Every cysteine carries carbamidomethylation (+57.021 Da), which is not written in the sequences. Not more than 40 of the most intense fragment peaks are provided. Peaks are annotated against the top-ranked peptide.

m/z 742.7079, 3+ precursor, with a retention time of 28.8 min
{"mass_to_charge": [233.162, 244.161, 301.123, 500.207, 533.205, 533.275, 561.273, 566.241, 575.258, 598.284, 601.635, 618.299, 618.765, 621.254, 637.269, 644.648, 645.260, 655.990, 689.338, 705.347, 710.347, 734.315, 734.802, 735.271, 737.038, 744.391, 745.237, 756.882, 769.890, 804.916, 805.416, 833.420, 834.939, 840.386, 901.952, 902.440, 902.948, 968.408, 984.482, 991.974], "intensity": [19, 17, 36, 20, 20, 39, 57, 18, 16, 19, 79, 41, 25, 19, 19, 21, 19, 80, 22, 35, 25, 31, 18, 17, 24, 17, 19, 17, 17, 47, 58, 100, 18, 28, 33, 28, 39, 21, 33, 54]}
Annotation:
244.161	y2
689.338	y6
804.916	y15²⁺
901.952	y17²⁺
601.635	y17³⁺
655.990	y18³⁺
561.273	b4
618.299	b5
833.420	b15²⁺
991.974	b18²⁺
233.162	a2
737.038	prec-NH3³⁺
805.416	y15²⁺+i
Sequence: LFYHGPGNLGIRPDQTSEPK
Chance of being right: 0.90
Mods: none
Chemical formula: C100H152N28O30
Calculated mass: 2225.1229 Da
Explained intensity: 50%
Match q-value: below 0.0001
Observed mass: 2225.102 Da
Order not shown by the fragments: L1-F2, P6-D14, T16-E18, P19-K20

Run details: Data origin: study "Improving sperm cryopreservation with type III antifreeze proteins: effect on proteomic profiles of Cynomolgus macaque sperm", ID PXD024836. Sample conditions: organism: Macaca fascicularis; material: sperm. Proteins were proteolysed with trypsin. The peptides were measured on timsTOF Pro.